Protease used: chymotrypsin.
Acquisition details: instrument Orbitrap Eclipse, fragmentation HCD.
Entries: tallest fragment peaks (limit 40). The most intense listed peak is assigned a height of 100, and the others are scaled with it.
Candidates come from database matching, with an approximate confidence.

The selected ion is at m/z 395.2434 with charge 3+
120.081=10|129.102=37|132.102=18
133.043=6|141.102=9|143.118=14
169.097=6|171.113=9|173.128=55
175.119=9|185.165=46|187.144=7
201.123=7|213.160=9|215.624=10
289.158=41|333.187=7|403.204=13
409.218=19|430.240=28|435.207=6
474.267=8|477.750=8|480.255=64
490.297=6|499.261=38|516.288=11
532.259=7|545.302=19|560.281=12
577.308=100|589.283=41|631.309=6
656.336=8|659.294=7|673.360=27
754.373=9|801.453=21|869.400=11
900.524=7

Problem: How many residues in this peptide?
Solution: 11 residues.

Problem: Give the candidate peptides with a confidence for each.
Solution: IGIVKQAGLER [confident, 99%]

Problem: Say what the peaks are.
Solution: 175.12 [y1] | 474.27 [y4] | 545.30 [y5] | 673.36 [y6] | 801.45 [y7] | 900.52 [y8] | 171.11 [b2] | 656.34 [y6-NH3] | 143.12 [a2]

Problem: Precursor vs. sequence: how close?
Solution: -0.1 ppm, based on a calculated m/z of 395.2434.